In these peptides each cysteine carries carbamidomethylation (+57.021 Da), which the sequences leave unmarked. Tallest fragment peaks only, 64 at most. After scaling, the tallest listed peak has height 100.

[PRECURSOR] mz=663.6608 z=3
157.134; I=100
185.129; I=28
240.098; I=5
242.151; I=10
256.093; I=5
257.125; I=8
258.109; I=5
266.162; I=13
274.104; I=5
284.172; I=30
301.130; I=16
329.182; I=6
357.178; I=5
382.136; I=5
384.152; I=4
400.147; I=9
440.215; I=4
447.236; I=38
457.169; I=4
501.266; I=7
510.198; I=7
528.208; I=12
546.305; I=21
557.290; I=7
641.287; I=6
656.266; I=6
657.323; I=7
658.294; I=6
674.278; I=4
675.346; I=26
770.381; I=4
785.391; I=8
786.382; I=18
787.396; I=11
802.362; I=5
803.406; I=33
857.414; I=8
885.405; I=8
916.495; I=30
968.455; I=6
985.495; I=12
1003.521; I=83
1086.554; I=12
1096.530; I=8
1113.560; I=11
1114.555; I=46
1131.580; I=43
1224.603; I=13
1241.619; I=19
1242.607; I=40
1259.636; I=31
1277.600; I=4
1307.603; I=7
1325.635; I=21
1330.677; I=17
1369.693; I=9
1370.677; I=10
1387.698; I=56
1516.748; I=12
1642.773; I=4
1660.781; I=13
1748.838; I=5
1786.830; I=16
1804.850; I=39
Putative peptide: AIGSGSEGAQQSLQEVYHK
Confidence in the match: secure
Close rivals: n/a
PTMs: none
Calculated monoisotopic mass: 1987.9599 Da
Explained intensity: 80%
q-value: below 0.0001
Protein: Proteasome subunit alpha type (g.15575, A0A1B6EX92)
Residues: 169-187
Residues whose order the peaks leave open: A1-I2, G5-S6, H18-K19
Ions assigned: 157.134: a2 | 185.129: b2 | 240.098: internal-QE-H2O | 242.151: b3 | 256.093: internal-GSE-H2O | 257.125: internal-QQ | 258.109: internal-QE | 266.162: y2-H2O | 274.104: internal-GSE | 284.172: y2 | 301.130: internal-YH | 329.182: b4 | 357.178: internal-QEV | 447.236: y3 | 546.305: y4 | 557.290: y9-H2O++ | 641.287: b8-H2O | 675.346: y5 | 785.391: y6-H2O | 786.382: y6-NH3 | 803.406: y6 | 916.495: y7 | 1003.521: y8 | 1114.555: y9-NH3 | 1131.580: y9 | 1241.619: y10-H2O | 1242.607: y10-NH3 | 1259.636: y10 | 1330.677: y11 | 1369.693: y12-H2O | 1370.677: y12-NH3 | 1387.698: y12 | 1516.748: y13 | 1642.773: y15-H2O | 1660.781: y15 | 1786.830: y17-H2O | 1804.850: y17

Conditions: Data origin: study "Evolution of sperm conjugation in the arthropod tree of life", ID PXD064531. Digestion of the proteins employed trypsin. Measurements were performed with Orbitrap Fusion Lumos as the instrument.